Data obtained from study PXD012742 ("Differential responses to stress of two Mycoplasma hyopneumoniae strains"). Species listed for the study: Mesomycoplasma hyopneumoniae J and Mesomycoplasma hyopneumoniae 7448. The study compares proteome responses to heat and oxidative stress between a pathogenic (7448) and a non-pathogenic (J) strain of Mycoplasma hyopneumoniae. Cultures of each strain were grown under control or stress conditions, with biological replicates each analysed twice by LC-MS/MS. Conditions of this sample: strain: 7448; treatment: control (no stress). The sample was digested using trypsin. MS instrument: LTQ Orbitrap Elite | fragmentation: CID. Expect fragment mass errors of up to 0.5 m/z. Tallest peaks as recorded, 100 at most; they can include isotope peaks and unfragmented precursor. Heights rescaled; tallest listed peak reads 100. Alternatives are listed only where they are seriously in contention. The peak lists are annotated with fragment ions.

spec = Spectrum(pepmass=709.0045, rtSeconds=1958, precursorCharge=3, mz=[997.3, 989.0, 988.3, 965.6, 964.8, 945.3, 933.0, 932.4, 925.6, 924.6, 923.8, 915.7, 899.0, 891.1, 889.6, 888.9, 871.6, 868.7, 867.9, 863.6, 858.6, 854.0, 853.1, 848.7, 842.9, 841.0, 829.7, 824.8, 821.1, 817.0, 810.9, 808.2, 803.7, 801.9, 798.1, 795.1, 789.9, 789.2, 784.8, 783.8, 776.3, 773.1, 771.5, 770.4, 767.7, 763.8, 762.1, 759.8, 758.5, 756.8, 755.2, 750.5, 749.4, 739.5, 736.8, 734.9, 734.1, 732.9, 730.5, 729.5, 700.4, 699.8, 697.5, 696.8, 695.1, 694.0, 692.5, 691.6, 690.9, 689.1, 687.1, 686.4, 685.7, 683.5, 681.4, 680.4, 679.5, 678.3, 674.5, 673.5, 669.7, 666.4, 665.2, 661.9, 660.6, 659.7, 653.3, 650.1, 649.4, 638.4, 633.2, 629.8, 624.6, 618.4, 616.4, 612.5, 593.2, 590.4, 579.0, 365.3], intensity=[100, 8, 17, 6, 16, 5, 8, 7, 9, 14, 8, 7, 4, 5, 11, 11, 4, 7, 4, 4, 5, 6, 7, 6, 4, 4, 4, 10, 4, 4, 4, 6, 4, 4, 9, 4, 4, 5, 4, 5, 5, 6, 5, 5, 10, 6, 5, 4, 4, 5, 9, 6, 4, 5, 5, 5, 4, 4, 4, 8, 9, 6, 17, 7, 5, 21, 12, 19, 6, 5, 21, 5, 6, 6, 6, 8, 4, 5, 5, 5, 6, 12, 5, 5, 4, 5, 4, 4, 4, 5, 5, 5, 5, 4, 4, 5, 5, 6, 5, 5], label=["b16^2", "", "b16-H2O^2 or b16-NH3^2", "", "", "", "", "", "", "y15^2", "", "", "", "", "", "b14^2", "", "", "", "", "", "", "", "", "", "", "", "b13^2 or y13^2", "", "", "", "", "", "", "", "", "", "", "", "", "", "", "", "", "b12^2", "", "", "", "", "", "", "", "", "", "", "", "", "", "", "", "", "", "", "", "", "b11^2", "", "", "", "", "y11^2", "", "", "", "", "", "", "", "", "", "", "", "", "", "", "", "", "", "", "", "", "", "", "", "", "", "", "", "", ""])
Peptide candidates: {"YNLSFKNDKLYFNESEN": "confident"}
Modifications: none; Theoretical neutral mass: 2123.9800 Da; Error: +5.5 ppm; Intensity explained: 27%; Bond coverage: 6 of 16; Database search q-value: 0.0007; Protein: ATP-dependent protease binding protein (clpB, Q4A8R1); Residues: 676-692